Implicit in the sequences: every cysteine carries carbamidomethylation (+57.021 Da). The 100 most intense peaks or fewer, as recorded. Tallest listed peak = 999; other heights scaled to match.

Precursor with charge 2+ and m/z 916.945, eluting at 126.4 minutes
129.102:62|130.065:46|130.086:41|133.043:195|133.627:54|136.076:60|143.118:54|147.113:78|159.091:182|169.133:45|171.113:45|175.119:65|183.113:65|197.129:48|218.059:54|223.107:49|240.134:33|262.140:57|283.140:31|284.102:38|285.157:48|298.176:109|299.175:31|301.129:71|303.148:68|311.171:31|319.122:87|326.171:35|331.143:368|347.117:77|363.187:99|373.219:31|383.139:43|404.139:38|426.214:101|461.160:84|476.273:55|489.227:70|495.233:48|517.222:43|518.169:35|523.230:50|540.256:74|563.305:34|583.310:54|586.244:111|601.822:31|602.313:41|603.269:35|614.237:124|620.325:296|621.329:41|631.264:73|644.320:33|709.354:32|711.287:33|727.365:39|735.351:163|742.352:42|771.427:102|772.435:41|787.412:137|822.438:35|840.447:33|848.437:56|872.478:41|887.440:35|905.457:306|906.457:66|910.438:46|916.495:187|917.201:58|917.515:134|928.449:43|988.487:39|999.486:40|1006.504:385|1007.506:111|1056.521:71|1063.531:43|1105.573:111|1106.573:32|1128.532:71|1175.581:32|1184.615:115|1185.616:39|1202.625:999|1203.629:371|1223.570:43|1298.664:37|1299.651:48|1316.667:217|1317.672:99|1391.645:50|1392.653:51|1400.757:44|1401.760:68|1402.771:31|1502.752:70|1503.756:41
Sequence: LGCWNPVTGLN[Deamidated]GSLTDK
Certainty: 0.99
PTMs: deamidation on N11; Formula: C79H125N21O27S; Theoretical neutral mass: 1831.8774 Da; Explained intensity: 70%; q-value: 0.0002; Protein match: Glutamate receptor ionotropic, delta-2 (Grid2, Q61625); Observed mass: 1831.875 Da; Residues the ladder does not order: L1-G2
Assigned peaks:
129.102 y1-H2O
130.086 y1-NH3
133.043 immonium C(cam)
143.118 a2
147.113 y1
159.091 immonium W
169.133 PV-CO internal
171.113 b2
197.129 PV internal
218.059 GC internal
262.140 y2
298.176 PVT internal
301.129 WN internal
303.148 a3
311.171 NPV internal
319.122 CW-CO internal
331.143 b3
347.117 CW internal
363.187 y3
404.139 GCW internal
461.160 CWN internal
476.273 y4
489.227 a4
517.222 b4
563.305 y5
583.310 PVTGLN[Deamidated] internal
601.822 y12(2+)
602.313 y6-H2O
603.269 a5
614.237 b5-NH3
620.325 y6
621.329 y6+i
631.264 b5
711.287 b6-NH3
735.351 y7
848.437 y8
887.440 y9-H2O
905.457 y9
906.457 y9+i
988.487 y10-H2O
1006.504 y10
1007.506 y10+i
1105.573 y11
1106.573 y11+i
1184.615 y12-H2O
1185.616 y12-H2O+i
1202.625 y12
1203.629 y12+i
1298.664 y13-H2O
1299.651 y13-NH3
1316.667 y13
1317.672 y13+i
1502.752 y14
1503.756 y14+i

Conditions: Taxonomy: Mus musculus. The proteins were cleaved with trypsin. Instrument: Q Exactive Plus; fragmentation: HCD.